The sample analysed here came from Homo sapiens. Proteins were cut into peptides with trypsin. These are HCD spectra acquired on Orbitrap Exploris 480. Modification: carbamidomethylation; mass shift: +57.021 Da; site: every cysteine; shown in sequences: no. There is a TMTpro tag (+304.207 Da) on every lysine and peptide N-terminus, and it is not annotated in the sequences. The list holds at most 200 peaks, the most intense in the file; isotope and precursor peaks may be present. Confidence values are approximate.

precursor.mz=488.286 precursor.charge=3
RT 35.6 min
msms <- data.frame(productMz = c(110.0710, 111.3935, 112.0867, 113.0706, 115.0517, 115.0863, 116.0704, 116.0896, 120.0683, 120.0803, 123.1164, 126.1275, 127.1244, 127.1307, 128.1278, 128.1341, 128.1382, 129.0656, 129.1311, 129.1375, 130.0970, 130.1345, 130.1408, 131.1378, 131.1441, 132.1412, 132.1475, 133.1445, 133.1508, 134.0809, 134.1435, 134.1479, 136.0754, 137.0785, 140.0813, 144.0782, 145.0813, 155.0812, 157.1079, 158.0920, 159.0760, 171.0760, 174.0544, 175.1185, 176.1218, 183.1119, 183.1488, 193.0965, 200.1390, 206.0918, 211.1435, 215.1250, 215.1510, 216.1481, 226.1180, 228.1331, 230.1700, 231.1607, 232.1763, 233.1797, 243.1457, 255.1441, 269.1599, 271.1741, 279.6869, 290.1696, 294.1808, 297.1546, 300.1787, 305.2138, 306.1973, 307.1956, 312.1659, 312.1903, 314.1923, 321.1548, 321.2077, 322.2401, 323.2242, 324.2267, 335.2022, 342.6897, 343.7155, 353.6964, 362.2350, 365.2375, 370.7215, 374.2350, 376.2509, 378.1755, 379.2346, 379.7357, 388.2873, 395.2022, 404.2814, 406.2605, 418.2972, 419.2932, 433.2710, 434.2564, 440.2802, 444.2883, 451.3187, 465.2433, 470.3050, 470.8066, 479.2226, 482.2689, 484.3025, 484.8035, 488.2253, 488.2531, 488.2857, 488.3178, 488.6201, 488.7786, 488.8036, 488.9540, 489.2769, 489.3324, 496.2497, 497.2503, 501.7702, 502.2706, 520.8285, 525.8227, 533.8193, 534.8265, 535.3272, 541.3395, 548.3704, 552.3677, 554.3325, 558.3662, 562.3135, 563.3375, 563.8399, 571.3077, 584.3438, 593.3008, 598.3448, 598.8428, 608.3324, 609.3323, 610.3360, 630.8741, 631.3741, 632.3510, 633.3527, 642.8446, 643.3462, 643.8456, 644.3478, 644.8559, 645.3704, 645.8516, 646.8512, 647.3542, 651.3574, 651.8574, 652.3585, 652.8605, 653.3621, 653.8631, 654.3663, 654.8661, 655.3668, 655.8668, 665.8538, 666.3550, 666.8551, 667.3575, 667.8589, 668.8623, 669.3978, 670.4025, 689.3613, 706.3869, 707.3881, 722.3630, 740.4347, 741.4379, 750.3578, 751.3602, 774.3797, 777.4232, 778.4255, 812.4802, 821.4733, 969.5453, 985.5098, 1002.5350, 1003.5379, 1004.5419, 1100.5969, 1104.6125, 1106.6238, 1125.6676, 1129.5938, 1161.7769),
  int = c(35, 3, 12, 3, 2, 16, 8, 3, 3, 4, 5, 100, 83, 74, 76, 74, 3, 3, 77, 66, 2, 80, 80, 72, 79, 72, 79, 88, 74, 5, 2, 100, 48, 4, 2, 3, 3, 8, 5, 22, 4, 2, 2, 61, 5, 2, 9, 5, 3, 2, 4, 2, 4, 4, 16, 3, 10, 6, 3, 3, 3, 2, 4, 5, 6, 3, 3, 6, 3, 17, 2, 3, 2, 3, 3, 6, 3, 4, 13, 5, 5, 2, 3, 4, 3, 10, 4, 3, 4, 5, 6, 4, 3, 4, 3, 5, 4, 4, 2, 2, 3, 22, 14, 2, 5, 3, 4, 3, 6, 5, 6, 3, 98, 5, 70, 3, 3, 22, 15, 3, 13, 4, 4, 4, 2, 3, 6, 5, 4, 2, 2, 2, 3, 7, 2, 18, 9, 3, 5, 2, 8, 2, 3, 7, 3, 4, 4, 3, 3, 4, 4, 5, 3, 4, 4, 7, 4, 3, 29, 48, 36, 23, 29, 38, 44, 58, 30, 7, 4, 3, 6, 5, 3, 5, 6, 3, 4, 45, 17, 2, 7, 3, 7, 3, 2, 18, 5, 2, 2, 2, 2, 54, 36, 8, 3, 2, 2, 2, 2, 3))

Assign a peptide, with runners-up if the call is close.
1. RPQAPITGYR (almost certain)

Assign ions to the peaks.
112.0867 imm. R-NH3; 126.1275 reporter; 127.1244 reporter; 127.1307 reporter; 128.1278 reporter; 128.1341 reporter; 128.1382 reporter; 129.1311 reporter; 129.1375 reporter; 130.1345 reporter; 130.1408 reporter; 131.1378 reporter; 131.1441 reporter; 132.1412 reporter; 132.1475 reporter; 133.1445 reporter; 133.1508 reporter; 134.1435 reporter; 134.1479 reporter; 136.0754 imm. Y; 137.0785 imm. Y isotope; 157.1079 y1-H2O; 158.0920 y1-NH3; 175.1185 y1; 176.1218 y1 isotope; 231.1607 b1^2+; 271.1741 b2-NH3^2+; 279.6869 b2^2+; 294.1808 int(PIT-H2O); 297.1546 int(PQA); 305.2138 cleaved tag; 312.1903 int(PIT); 321.1548 y2-NH3; 335.2022 b3-NH3^2+; 343.7155 b3^2+; 353.6964 y6^2+; 370.7215 b4-NH3^2+; 378.1755 y3-NH3; 379.2346 b4^2+; 379.7357 b4^2+ isotope; 395.2022 y3; 479.2226 y4-NH3; 484.3025 b6^2+; 484.8035 b6^2+ isotope; 488.2857 precursor^3+; 488.6201 precursor^3+ isotope; 488.9540 precursor^3+ 2nd isotope; 496.2497 y4; 497.2503 y4 isotope; 501.7702 y9^2+; 502.2706 y9^2+ isotope; 525.8227 b7-H2O^2+; 541.3395 b2-NH3; 554.3325 b8-H2O^2+; 558.3662 b2; 563.3375 b8^2+; 563.8399 b8^2+ isotope; 609.3323 y5; 610.3360 y5 isotope; 669.3978 b3-NH3; 670.4025 b3-NH3 isotope; 689.3613 y6-NH3; 706.3869 y6; 707.3881 y6 isotope; 740.4347 b4-NH3; 741.4379 b4-NH3 isotope; 777.4232 y7; 778.4255 y7 isotope; 985.5098 y9-NH3; 1002.5350 y9; 1003.5379 y9 isotope; 1004.5419 y9 2nd isotope; 1125.6676 b8

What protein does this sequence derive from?
Fibronectin (FN1, P02751), residues 833 to 842.

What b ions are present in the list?
b1, b2, b3, b4, b6 and b8.